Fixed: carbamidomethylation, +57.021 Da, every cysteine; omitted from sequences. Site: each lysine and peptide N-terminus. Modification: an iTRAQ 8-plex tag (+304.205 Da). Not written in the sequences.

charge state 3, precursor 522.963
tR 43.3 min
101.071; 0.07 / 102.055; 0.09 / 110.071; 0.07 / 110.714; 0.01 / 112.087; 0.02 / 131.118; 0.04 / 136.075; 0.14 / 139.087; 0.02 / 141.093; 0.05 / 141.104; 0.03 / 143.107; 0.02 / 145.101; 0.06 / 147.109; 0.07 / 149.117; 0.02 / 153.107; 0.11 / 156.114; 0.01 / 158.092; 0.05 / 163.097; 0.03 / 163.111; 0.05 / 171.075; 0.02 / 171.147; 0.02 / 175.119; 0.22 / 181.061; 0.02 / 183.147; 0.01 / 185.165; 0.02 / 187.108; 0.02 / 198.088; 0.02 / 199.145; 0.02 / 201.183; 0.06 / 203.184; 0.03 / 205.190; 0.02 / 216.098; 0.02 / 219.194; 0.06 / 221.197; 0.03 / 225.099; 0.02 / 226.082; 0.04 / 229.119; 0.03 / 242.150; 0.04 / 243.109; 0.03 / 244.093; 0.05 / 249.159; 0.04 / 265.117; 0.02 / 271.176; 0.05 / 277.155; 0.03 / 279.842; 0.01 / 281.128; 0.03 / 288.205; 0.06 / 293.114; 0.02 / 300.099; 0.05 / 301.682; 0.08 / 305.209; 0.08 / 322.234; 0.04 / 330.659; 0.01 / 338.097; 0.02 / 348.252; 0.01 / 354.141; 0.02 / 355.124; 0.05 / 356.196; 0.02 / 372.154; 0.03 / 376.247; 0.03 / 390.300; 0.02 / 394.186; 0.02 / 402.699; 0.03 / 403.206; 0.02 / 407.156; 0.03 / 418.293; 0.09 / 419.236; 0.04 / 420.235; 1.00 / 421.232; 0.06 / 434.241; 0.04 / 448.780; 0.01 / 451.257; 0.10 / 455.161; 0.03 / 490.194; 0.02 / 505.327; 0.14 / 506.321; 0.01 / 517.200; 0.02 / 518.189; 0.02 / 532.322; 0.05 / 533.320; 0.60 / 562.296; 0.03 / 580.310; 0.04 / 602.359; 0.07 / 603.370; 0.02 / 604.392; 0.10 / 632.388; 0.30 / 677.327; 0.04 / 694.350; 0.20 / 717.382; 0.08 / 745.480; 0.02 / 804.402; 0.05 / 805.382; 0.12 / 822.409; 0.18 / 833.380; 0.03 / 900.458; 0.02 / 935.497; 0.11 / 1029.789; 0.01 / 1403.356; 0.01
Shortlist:
* DLVIQNEYLR (high)
Modifications: only the fixed ones
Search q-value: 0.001
Precursor neutral mass: 1565.867 Da
Peak identities: 101.071 imm. Q | 102.055 imm. E | 112.087 imm. R-NH3 | 136.075 imm. Y | 158.092 y1-NH3 | 175.119 y1 | 216.098 int. NE-CO | 226.082 int. NE-H2O | 242.150 int. IQ | 243.109 int. QN | 244.093 int. NE | 249.159 int. YL-CO | 265.117 int. EY-CO | 271.176 y2-NH3 | 277.155 int. YL | 288.205 y2 | 293.114 int. EY | 354.141 int. QNE-H2O | 372.154 int. QNE | 402.699 y6-H2O^2 | 407.156 int. NEY | 420.235 b1 | 434.241 y3-NH3 | 505.327 a2 | 533.320 b2 | 562.296 y4-H2O | 580.310 y4 | 604.392 a3 | 632.388 b3 | 677.327 y5-NH3 | 694.350 y5 | 745.480 b4 | 804.402 y6-H2O | 805.382 y6-NH3 | 822.409 y6 | 935.497 y7

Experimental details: The biological source of the sample is Capra hircus. The sample: strain: Anhui white goat; material: ovary; itraq mix: prepubertal and pubertal ovaries. The digest was prepared with trypsin. Instrument = Q Exactive HF.